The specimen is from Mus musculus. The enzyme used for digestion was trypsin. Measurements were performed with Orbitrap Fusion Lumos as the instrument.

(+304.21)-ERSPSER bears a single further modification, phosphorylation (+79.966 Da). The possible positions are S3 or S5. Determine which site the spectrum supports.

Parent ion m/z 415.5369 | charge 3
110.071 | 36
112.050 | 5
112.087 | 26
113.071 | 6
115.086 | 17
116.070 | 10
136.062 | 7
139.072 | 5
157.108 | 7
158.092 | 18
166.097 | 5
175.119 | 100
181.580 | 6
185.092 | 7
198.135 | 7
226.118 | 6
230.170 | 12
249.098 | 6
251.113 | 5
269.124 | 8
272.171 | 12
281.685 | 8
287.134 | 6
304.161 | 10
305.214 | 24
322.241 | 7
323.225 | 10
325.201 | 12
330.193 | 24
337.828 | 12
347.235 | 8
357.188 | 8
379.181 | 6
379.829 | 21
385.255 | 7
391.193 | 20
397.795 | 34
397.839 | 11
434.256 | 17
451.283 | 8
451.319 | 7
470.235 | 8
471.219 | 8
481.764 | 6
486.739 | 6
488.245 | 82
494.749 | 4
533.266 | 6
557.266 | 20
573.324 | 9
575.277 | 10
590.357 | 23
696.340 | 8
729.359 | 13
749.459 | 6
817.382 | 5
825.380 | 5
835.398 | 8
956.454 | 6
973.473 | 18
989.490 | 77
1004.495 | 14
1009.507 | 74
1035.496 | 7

The modification is assigned to S3: (+304.21)-ERS(+79.97)PSER. On the basis of b3++ at 379.181, y3+ at 391.193 and y4+ at 488.245, the site that fits is S3, not S5.

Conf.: 0.99
Assignments: 112.09 -> R-NH3 immonium; 157.11 -> y1-H2O+; 158.09 -> y1-NH3+; 175.12 -> y1+; 287.13 -> y2-NH3+; 304.16 -> y2+; 305.21 -> whole tag; 330.19 -> b3-H3PO4++; 357.19 -> y6-H3PO4++; 379.18 -> b3++; 391.19 -> y3+; 434.26 -> b1+; 470.24 -> y4-H2O+; 471.22 -> b5++; 488.25 -> y4+; 557.27 -> y5-H3PO4+; 590.36 -> b2+; 729.36 -> a3+